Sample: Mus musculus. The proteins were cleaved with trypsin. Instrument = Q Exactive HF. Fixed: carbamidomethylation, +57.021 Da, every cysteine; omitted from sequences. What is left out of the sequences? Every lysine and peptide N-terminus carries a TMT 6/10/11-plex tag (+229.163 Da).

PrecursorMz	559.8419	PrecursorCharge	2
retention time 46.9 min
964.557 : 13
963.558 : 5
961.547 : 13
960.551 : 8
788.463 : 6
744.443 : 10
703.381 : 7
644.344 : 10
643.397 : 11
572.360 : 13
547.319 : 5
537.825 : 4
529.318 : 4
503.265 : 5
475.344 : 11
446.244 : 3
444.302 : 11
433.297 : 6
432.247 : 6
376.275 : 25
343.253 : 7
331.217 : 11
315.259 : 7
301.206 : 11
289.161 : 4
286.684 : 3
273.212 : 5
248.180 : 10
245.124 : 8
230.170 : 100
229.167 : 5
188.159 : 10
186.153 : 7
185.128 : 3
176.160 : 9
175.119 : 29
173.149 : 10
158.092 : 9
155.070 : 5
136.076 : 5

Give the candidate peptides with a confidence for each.
TIQATLSR (99%)

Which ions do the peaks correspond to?
y1+ = 175.12, y5+ = 547.32, y7+ = 788.46, b1+ = 331.22, b2+ = 444.30, b3+ = 572.36, b4+ = 643.40, b5+ = 744.44, y1-NH3+ = 158.09, y2-NH3+ = 245.12, cleaved tag = 230.17

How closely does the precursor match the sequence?
Theoretical m/z = 559.8402, thus error = +3.1 ppm.

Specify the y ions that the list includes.
y1, y5 and y7.

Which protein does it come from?
Peroxisomal sarcosine oxidase (Pipox, Q9D826), residues 105 to 112.